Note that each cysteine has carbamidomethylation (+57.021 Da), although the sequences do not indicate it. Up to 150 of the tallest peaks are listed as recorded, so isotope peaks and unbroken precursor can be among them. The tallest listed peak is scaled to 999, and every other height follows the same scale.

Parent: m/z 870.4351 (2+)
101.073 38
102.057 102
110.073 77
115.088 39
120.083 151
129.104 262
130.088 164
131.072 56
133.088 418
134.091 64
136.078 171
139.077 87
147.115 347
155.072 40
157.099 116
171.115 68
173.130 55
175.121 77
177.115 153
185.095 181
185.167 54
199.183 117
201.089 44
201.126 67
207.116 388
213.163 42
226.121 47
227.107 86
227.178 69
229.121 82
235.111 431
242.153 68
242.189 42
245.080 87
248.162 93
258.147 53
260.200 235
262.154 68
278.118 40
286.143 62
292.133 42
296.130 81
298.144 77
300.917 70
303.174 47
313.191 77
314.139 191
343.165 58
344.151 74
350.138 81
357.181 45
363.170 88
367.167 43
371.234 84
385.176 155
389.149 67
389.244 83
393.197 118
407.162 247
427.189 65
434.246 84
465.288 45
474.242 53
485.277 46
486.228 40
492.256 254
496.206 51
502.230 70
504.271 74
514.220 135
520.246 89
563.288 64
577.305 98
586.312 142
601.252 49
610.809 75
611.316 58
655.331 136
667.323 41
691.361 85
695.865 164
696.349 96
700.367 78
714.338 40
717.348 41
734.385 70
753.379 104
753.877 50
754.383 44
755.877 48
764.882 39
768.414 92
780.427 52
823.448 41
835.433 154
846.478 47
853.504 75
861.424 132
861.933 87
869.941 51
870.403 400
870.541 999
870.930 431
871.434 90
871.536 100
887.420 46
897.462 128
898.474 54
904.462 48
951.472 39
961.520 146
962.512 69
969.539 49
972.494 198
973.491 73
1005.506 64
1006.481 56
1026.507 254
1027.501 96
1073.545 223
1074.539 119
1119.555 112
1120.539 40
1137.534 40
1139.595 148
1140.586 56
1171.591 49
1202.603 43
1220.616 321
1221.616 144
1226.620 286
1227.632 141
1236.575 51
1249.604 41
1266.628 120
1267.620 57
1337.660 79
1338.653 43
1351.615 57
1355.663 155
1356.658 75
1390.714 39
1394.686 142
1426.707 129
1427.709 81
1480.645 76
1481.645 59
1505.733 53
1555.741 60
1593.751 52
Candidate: SFDGIFTHTMVDELK
Est. probability: 99%
Close rivals: -
Mass error: +18.4 ppm | Share of listed intensity explained: 33% | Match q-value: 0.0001 | Source protein: Rqc2 homolog RqcH (rqcH, A0AAW9JNA7) | Location: 2-16 | Neutral mass: 1738.856 Da | Order not fixed by the main ion series: S1-F2, M10-V11
Marked peaks: 235.11 b2; 207.12 a2; 147.12 y1; 1220.62 y10; 129.10 y1-18; 407.16 b4; 260.20 y2; 1073.55 y9; 972.49 y8; 130.09 y1-17; 695.87 y12^2; 835.43 y7; 120.08 imm. F; 1221.62 y10 isotope; 586.31 y5-17; 861.42 precursor-18^2; 753.38 y13^2; 102.06 imm. E; 520.25 b5; 861.93 precursor-18^2 isotope; 371.23 y3-18; 389.24 y3; 350.14 b3; 110.07 imm. H; 610.81 y10^2; 504.27 y4; 344.15 internal-VDE; 973.49 y8 isotope; 734.39 y6; 389.15 b4-18; 286.14 internal-DGI; 611.32 y10^2 isotope; 1351.62 b12; 1006.48 b9; 1593.75 b14; 753.88 y13^2 isotope; 887.42 b8-18; 754.38 y13^2 2nd isotope; 1202.60 y10-18; 242.19 y2-18; 667.32 b6; 1390.71 y12
Likely co-fragmented peptide: SPEAESLEELYVMSR, charge 2, m/z 870.42; its peaks: 175.12 y1; 185.10 b2; 262.15 y2; 314.14 b3; 385.18 b4; 393.20 y3; 514.22 b5; 601.25 b6; 655.33 y5; 714.34 b7; 768.41 y6; 897.46 y7; 1026.51 y8; 1139.60 y9; 1226.62 y10; 1355.66 y11; 1426.71 y12; 1555.74 y13

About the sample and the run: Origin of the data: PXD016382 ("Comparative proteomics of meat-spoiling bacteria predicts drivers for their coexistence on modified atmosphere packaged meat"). Sample details: material: bacterial cells; medium: meat simulation medium; time: exponential growth phase. Digestion enzyme: trypsin. Instrument and fragmentation method: Q Exactive HF-X, HCD.